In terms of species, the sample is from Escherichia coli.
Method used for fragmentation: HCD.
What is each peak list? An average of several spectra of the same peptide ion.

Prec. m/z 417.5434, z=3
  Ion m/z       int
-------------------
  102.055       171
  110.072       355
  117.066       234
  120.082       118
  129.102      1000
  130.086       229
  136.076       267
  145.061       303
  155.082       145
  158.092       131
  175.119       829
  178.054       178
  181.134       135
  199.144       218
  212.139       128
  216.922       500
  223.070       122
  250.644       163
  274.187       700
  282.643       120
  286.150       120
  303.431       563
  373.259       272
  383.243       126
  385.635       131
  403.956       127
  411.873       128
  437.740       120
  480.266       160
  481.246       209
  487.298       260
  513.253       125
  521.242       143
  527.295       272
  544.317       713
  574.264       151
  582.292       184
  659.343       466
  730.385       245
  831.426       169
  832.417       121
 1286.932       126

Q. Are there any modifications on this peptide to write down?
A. Yes, modified as follows: oxidation on M3 and deamidation on N7.

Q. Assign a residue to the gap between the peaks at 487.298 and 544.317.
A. The gap amounts to 57.019; the matching residue is glycine (G) at residue mass 57.021.

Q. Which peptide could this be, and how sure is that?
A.
  SGM[Oxidation]KTAN[Deamidated]GNVVR (99%)

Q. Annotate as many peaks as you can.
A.
117.066  a2
145.061  b2
158.092  y1-NH3
175.119  y1
199.144  VV internal
274.187  y2
373.259  y3
411.873  prec-NH3+++
480.266  y9++
487.298  y4
521.242  b5
527.295  y5-NH3
544.317  y5
574.264  b6-H2O
582.292  y11++
659.343  y6
730.385  y7
831.426  y8
832.417  y8 13C

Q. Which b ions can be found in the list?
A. b2 and b5.